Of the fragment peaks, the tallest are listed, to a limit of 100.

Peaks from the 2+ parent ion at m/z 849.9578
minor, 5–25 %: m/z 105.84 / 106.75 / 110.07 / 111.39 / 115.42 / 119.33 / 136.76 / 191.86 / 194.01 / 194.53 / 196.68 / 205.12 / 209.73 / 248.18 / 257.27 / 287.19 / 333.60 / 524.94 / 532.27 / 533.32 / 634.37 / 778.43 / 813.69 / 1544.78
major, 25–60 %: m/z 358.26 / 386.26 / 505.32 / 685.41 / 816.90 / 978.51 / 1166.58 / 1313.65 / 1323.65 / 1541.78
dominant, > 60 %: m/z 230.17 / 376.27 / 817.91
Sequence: (tmt)-GVFTSGTWEEK(tmt)
Est. probability: 99%
Formula: C72[13C]8H121N15[15N]2O23; Mass error: -1.2 ppm; Matched intensity: 48%; Source protein: Rab3 GTPase-activating protein catalytic subunit (RAB3GAP1, A0ABI7YCG6); Organism: Felis catus; Precursor neutral mass: 1697.901 Da
Peak identities:
mz,ion
376.27,y(1)
505.32,y(2)
978.51,y(6)
1166.58,y(8)
1313.65,y(9)
287.19,b(1)
386.26,b(2)
533.32,b(3)
634.37,b(4)
778.43,b(6)
1323.65,b(10)
358.26,a(2)
230.17,whole tag

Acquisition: Taxon: Felis catus. Conditions of this sample: material: kidney cortex. Enzyme used for proteolysis: trypsin. Run on Orbitrap Fusion Lumos.